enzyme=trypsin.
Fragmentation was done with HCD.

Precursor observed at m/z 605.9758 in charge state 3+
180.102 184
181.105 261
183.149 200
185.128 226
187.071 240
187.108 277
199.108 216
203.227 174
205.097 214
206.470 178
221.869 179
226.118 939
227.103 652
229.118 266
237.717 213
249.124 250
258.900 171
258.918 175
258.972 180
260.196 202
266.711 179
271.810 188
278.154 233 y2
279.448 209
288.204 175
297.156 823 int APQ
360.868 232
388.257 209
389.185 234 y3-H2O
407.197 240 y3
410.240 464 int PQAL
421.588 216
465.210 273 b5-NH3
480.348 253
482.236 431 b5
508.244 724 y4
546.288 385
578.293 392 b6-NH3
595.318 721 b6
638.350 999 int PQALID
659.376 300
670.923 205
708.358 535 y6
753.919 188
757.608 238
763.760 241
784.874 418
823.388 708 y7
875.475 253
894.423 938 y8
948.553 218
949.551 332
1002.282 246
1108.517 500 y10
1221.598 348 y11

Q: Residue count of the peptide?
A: Peptide length = 17 residues.

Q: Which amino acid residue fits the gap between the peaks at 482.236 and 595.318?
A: The spacing of 113.082 matches leucine or isoleucine (L/I), whose residue mass is 113.084.

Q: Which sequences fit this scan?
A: NAPQALIDVADTVTEMK - 99%

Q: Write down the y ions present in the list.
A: y2, y3, y4, y6, y7, y8, y10 and y11.

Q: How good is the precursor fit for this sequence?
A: Using the theoretical m/z of 605.9767, one obtains an error of -1.6 ppm.

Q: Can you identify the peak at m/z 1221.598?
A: It is y11 at m/z 1221.598: the last 11 residues (IDVADTVTEMK), charge 1+.

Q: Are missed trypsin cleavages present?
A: No missed cleavages.